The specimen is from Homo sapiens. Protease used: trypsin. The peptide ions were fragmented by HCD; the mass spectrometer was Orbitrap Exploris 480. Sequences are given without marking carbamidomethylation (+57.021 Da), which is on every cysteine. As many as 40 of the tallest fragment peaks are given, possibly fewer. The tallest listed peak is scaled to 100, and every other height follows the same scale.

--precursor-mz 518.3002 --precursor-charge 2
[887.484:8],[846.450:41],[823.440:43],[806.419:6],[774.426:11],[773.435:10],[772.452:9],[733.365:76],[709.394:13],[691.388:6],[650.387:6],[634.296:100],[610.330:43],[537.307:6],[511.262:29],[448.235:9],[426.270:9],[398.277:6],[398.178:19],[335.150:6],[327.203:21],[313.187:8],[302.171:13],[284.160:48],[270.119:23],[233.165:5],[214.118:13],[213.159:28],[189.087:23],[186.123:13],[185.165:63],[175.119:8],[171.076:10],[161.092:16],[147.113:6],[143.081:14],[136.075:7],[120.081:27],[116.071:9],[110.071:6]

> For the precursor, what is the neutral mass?
It is 1034.586 Da, since (m/z − 1.00728) × 2 gives that value.

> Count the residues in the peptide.
10 amino acid residues.

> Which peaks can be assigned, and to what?
110.071 (immonium H); 185.165 (a(2)); 213.159 (b(2)); 270.119 (y(2)); 313.187 (int. VNV); 327.203 (b(3)); 398.178 (y(4)); 398.277 (a(4)); 426.270 (b(4)); 511.262 (y(5)); 610.330 (y(6)); 709.394 (y(7)); 806.419 (y(8)-NH3); 823.440 (y(8))

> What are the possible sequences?
LVNVVLGAHN
Chance of being right: 99%
Competing matches: none found

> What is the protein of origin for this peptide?
Myeloblastin (PRTN3, P24158), residues 80 to 89.